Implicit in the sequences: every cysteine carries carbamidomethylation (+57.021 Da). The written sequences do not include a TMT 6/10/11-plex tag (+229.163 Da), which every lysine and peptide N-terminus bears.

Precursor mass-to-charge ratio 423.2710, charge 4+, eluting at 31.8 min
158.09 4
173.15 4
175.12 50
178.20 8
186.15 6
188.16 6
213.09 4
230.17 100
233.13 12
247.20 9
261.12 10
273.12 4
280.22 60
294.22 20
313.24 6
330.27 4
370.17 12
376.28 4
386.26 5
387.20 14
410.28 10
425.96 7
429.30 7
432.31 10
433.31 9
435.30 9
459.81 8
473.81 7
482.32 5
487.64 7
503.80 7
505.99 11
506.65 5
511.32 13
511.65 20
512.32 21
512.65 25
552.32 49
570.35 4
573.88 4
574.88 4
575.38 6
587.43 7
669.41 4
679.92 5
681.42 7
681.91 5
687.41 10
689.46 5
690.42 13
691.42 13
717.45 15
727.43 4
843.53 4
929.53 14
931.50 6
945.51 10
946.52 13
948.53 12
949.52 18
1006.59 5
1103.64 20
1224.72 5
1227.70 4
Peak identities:
mz,ion
158.09,y1-NH3
175.12,y1
230.17,cleaved tag
273.12,y2-NH3
294.22,b1++
370.17,y3-NH3
387.20,y3
435.30,b5+++
473.81,b4++
503.80,y6++
505.99,b7+++
552.32,y7++
570.35,internal KPD
587.43,b1
669.41,internal VKPD
717.45,internal PYVK
727.43,y4-NH3
843.53,y5
929.53,internal PYVKPD
1006.59,y6
1103.64,y7
Peptide call: KPYVKPDR
Estimated probability: 0.99
Elemental formula: C70[13C]12H135N16[15N]3O18 | Precursor mass error: +0.2 ppm | Matched intensity: 46% | Cleavages seen: 6 of 7 | Protein: Secernin-3 (Scrn3, Q3TMH2) | Protein positions: 336-343 | Taxon: Mus musculus | Order not shown by the fragments: P6-D7

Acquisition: Derived from Mus musculus. Sample details: run type: fraction series; material: liver; genotype: Hlcs floxed; time: 24 h fasted; tmt mix: eGFP-injected control and iCre-injected Hlcs liver knockout; fraction: 12. Proteins were cut into peptides with trypsin. For these measurements the instrument was Orbitrap Fusion Lumos and fragmentation was done by HCD.